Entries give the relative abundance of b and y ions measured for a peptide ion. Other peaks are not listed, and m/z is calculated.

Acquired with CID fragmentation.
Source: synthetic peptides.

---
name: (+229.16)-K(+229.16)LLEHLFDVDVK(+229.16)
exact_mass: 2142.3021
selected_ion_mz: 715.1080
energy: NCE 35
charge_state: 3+
msms:
  596.895: 1.00  # b6(2+)
  727.942: 0.99  # b8(2+)
  540.352: 0.94  # b5(2+)
  475.344: 0.52  # y2
  951.535: 0.47  # y6
  670.429: 0.46  # b7(2+)
  834.990: 0.45  # b10(2+)
  689.440: 0.36  # y4
  777.476: 0.34  # b9(2+)
  590.371: 0.30  # y3
  471.823: 0.28  # b4(2+)
  804.466: 0.26  # y5
  376.276: 0.16  # y1
  884.524: 0.16  # b11(2+)
  942.639: 0.14  # b4
  1064.619: 0.14  # y7
  476.271: 0.08  # y6(2+)
  601.343: 0.08  # y8(2+)
  407.302: 0.07  # b3(2+)
  1201.678: 0.05  # y8
  587.428: 0.04  # b1
  700.512: 0.04  # b2
  813.596: 0.04  # b3
  1079.698: 0.03  # b5
  350.760: 0.02  # b2(2+)
  665.864: 0.01  # y9(2+)
  1330.720: 0.01  # y9

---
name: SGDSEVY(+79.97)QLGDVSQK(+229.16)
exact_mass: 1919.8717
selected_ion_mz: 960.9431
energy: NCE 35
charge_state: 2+
msms:
  862.483: 1.00  # y6
  591.366: 0.64  # y3
  690.435: 0.54  # y4
  1059.403: 0.44  # b9
  975.567: 0.37  # y7
  805.462: 0.35  # y5
  1346.656: 0.35  # y9
  376.276: 0.34  # y1
  1330.520: 0.29  # b12
  917.427: 0.25  # y14(2+)
  1103.626: 0.25  # y8
  673.831: 0.16  # y9(2+)
  946.319: 0.16  # b8
  818.260: 0.15  # b7
  831.403: 0.15  # y12(2+)
  1231.451: 0.14  # b11
  888.916: 0.12  # y13(2+)
  504.334: 0.11  # y2
  1545.610: 0.10  # b14
  575.231: 0.09  # b6
  1445.724: 0.09  # y10
  787.887: 0.08  # y11(2+)
  1116.425: 0.07  # b10
  723.366: 0.06  # y10(2+)
  1417.552: 0.06  # b13
  476.162: 0.04  # b5
  488.287: 0.02  # y7(2+)
  552.317: 0.02  # y8(2+)

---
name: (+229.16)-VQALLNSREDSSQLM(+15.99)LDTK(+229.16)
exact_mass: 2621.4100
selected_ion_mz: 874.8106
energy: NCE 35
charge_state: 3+
msms:
  678.378: 1.00  # b10(2+)
  1073.554: 0.82  # b17(2+)
  477.323: 0.64  # y2
  829.439: 0.18  # b13(2+)
  885.981: 0.18  # b14(2+)
  959.499: 0.18  # b15(2+)
  1267.677: 0.18  # y9
  376.276: 0.09  # y1
  592.350: 0.09  # y3
  705.434: 0.09  # y4
  1016.041: 0.09  # b16(2+)
  1147.597: 0.09  # y18(2+)